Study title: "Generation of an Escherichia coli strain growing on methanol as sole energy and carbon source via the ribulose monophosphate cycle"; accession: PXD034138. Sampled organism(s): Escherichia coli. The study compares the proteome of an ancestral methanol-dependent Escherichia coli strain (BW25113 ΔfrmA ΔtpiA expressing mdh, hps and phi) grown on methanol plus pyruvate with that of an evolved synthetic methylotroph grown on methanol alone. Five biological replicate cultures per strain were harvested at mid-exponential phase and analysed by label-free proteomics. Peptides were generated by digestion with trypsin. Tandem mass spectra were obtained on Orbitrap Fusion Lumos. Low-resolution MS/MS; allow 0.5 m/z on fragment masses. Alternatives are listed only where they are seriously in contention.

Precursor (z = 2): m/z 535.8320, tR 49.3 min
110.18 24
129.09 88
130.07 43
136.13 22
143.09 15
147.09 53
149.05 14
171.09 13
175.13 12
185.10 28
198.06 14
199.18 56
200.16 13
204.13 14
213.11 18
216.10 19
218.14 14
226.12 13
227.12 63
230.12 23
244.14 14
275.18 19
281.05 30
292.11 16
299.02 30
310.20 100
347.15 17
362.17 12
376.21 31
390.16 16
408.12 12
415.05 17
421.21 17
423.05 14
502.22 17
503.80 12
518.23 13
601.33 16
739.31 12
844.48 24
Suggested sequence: LIDKVGQLGK - very high
PTMs: none | Chemical formula: C48H87N13O14 | Theoretical neutral mass: 1069.6495 Da | Precursor error: -0.1 ppm | Backbone bonds with an ion: 5 of 9 | Measured neutral mass: 1069.649 Da | Order taken from the database: D3-K4, G6-L8
Identified fragments:
110.18 24 ?
129.09 88 y1-H2O
130.07 43 ?
136.13 22 ?
143.09 15 ?
147.09 53 y1
149.05 14 ?
171.09 13 ?
175.13 12 ?
185.10 28 ?
198.06 14 ?
199.18 56 a2
200.16 13 ?
204.13 14 y2
213.11 18 ?
216.10 19 ?
218.14 14 ?
226.12 13 ?
227.12 63 b2
230.12 23 ?
244.14 14 ?
275.18 19 ?
281.05 30 ?
292.11 16 ?
299.02 30 ?
310.20 100 ?
347.15 17 ?
362.17 12 ?
376.21 31 ?
390.16 16 ?
408.12 12 ?
415.05 17 ?
421.21 17 ?
423.05 14 ?
502.22 17 y5
503.80 12 ?
518.23 13 ?
601.33 16 y6
739.31 12 ?
844.48 24 y8